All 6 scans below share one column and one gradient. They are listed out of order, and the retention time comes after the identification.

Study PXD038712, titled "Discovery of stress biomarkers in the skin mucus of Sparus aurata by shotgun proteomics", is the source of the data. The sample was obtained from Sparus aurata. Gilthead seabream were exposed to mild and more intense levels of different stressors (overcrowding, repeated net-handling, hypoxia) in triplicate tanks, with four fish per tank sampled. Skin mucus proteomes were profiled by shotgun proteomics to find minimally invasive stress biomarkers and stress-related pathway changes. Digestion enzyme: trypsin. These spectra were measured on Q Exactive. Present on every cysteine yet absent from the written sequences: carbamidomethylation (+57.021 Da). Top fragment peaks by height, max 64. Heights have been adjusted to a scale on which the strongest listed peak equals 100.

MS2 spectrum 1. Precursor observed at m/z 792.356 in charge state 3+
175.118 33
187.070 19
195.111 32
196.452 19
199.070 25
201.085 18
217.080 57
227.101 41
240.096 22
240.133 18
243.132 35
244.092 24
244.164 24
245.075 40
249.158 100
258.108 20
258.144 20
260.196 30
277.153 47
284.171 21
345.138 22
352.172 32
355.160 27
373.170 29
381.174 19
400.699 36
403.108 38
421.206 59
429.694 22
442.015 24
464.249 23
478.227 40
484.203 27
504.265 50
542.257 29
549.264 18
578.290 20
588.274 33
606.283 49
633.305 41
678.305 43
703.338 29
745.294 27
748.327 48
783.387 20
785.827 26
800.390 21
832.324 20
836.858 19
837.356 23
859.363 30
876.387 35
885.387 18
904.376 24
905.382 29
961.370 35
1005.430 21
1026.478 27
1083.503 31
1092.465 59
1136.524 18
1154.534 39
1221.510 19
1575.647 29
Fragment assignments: 504.27 y4+; 633.31 y5+; 748.33 y6+; 876.39 y7+; 1005.43 y8+; 1092.47 y9+; 1221.51 y10+; 1575.65 y14+; 836.86 y15++; 885.39 y16++; 277.15 b2+; 421.21 b4+; 549.26 b6+; 606.28 b7+; 703.34 b8+; 800.39 b9+; 1026.48 b11+; 1083.50 b12+; 1154.53 b13+; 243.13 y2-H2O+; 859.36 y7-NH3+; 429.69 y7-H2O++; 905.38 y17-NH3++; 588.27 b7-H2O+; 1136.52 b13-H2O+; 249.16 a2+; 578.29 a7+; 187.07 internal-EG; 195.11 internal-PP; 199.07 internal-ES-H2O; 201.09 internal-AE; 217.08 internal-ES; 227.10 internal-PE; 240.10 internal-EQ-H2O; 240.13 internal-EK-H2O; 244.09 internal-QD; 245.08 internal-DE; 258.11 internal-EQ; 258.14 internal-EK; 345.14 internal-SEQ; 355.16 internal-PEGA; 373.17 internal-DEK; 381.17 internal-PPEG; 478.23 internal-PPPEG; 484.20 internal-PEGAE; 837.36 y15++ 13C
Proposed sequence: LYGSAGGPPPEGAESEQDEKDEL
Probability correct: 0.99
Eluted at 72.0 min

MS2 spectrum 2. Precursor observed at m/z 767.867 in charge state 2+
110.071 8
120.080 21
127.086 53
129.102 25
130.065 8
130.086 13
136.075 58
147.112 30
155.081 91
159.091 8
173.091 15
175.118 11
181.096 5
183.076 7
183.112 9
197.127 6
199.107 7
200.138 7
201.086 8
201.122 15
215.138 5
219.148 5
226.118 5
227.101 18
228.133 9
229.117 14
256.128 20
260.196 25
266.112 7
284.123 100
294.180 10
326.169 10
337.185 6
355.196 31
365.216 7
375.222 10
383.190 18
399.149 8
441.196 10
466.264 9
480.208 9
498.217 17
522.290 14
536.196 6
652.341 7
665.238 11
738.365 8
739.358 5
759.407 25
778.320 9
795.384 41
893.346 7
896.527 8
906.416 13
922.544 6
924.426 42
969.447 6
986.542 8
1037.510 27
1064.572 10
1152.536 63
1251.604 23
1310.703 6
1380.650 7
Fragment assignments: 147.11 y1+; 260.20 y2+; 375.22 y3+; 522.29 y4+; 738.37 y6+; 795.38 y7+; 924.43 y8+; 1037.51 y9+; 1152.54 y10+; 1251.60 y11+; 1380.65 y12+; 739.36 y13++; 155.08 b2+; 284.12 b3+; 383.19 b4+; 498.22 b5+; 129.10 y1-H2O+; 130.09 y1-NH3+; 906.42 y8-H2O+; 266.11 b3-H2O+; 480.21 b5-H2O+; 127.09 a2+; 256.13 a3+; 355.20 a4+; 199.11 internal-PE-CO; 201.12 internal-EV-CO; 227.10 internal-PE; 229.12 internal-EV; 326.17 internal-PEV; 441.20 internal-PEVD; 120.08 immonium F
Proposed sequence: GPEVDIEGSEFDIK
Probability correct: 0.99
Eluted at 101.5 min

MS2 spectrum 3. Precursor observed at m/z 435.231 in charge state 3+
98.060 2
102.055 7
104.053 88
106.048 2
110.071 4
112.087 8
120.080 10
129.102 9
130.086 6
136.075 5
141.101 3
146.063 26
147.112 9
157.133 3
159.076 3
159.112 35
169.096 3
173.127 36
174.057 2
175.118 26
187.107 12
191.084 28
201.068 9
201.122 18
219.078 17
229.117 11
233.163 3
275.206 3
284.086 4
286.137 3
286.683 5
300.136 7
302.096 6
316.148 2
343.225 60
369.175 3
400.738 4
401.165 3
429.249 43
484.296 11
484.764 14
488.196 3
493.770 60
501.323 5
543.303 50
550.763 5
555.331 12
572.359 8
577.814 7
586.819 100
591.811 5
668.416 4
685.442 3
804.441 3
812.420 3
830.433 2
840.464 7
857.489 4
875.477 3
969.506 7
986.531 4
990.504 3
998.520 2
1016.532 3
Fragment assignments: 175.12 y1+; 501.32 y4+; 572.36 y5+; 286.68 y5++; 685.44 y6+; 343.23 y6++; 400.74 y7++; 857.49 y8+; 429.25 y8++; 986.53 y9+; 493.77 y9++; 543.30 y10++; 586.82 y11++; 219.08 b2+; 484.30 y4-NH3+; 555.33 y5-NH3+; 668.42 y6-NH3+; 840.46 y8-NH3+; 969.51 y9-NH3+; 484.76 y9-H2O++; 577.81 y11-H2O++; 201.07 b2-H2O+; 300.14 b3-H2O+; 191.08 a2+; 159.11 internal-SV-CO; 169.10 internal-SV-H2O; 187.11 internal-SV; 201.12 internal-VE-CO; 229.12 internal-VE; 284.09 internal-EGD-H2O; 286.14 internal-VEG; 302.10 internal-EGD; 316.15 internal-SVE; 401.17 internal-VEGD; 102.06 immonium E; 104.05 immonium M; 112.09 immonium R-NH3
Proposed sequence: MSVEGDIAGLRR
Probability correct: 0.99
Eluted at 64.5 min

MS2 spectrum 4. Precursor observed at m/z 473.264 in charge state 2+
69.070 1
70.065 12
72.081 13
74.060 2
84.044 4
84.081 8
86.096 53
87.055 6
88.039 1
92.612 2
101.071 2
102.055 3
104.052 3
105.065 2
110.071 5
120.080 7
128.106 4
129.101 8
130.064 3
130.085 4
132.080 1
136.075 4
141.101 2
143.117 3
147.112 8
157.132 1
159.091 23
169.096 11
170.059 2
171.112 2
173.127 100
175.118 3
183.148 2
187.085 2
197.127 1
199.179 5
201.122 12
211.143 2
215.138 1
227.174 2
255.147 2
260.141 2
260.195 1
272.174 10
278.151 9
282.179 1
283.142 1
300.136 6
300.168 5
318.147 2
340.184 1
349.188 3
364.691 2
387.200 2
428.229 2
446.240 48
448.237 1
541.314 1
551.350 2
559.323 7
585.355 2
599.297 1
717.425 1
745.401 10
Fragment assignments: 147.11 y1+; 278.15 y2+; 349.19 y3+; 446.24 y4+; 559.32 y5+; 745.40 y6+; 201.12 b2+; 387.20 b3+; 129.10 y1-H2O+; 130.09 y1-NH3+; 260.14 y2-H2O+; 428.23 y4-H2O+; 364.69 y6-NH3++; 173.13 a2+; 141.10 internal-PA-CO; 169.10 internal-PA; 183.15 internal-LP-CO; 211.14 internal-LP; 272.17 internal-IW-CO; 282.18 internal-LPA; 300.14 internal-PAM; 300.17 internal-IW; 70.07 immonium P; 84.08 immonium K-NH3; 86.10 immonium L/I; 104.05 immonium M; 159.09 immonium W
Proposed sequence: SIWLPAMK
Probability correct: 0.99
Eluted at 104.0 min

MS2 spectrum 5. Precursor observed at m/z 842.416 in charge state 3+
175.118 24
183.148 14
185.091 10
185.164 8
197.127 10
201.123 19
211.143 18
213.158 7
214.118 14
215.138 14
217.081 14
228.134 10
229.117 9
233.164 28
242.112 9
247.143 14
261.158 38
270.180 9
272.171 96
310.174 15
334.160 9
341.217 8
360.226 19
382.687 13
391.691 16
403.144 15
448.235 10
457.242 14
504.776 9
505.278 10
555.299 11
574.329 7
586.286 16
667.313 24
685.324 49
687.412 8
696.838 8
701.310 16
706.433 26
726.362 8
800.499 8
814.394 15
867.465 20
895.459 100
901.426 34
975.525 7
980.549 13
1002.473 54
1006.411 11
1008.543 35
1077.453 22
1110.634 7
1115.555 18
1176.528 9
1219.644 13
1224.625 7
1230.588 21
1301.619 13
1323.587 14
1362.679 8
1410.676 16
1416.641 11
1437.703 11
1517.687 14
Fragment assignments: 310.17 y2+; 457.24 y3+; 586.29 y4+; 701.31 y5+; 814.39 y6+; 901.43 y7+; 1002.47 y8+; 1115.56 y9+; 1230.59 y10+; 1301.62 y11+; 1416.64 y12+; 1517.69 y13+; 685.32 b7+; 391.69 b8++; 895.46 b9+; 448.24 b9++; 1008.54 b10+; 504.78 b10++; 555.30 b11++; 1224.63 b12+; 1410.68 b14+; 667.31 b7-H2O+; 334.16 b7-H2O++; 382.69 b8-H2O++; 696.84 b14-H2O++; 867.47 a9+; 980.55 a10+; 183.15 internal-PL-CO; 185.09 internal-SP; 197.13 internal-LT-H2O; 201.12 internal-SL; 211.14 internal-PL; 215.14 internal-LT; 217.08 internal-TD; 229.12 internal-DL; 242.11 internal-GSP; 403.14 internal-TDAD; 505.28 b10++ 13C
Proposed sequence: RPDATGSPLLTDADLTSLDEFYK
Probability correct: 0.99
Eluted at 141.1 min

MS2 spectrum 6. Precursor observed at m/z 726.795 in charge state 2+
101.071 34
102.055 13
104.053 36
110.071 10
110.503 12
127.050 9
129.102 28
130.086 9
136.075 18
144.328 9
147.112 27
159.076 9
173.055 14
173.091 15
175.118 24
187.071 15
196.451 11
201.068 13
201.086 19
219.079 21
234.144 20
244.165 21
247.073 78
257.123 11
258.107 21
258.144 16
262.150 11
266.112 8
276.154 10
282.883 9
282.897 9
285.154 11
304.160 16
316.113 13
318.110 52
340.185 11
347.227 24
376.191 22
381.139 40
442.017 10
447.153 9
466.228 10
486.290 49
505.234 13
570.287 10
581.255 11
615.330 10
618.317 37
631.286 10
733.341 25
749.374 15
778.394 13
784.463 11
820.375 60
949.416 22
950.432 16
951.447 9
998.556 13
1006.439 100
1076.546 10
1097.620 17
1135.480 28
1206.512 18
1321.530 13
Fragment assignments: 175.12 y1+; 262.15 y2+; 376.19 y3+; 505.23 y4+; 618.32 y5+; 733.34 y6+; 820.38 y7+; 949.42 y8+; 1006.44 y9+; 1135.48 y10+; 1206.51 y11+; 247.07 b2+; 318.11 b3+; 447.15 b4+; 219.08 a2+; 159.08 internal-DA-CO; 173.09 internal-AE-CO; 187.07 internal-DA; 201.09 internal-AE; 258.11 internal-AEG; 316.11 internal-DAE; 102.06 immonium E; 104.05 immonium M
Proposed sequence: MDAEGESDLENSR
Probability correct: 0.90
Eluted at 34.1 min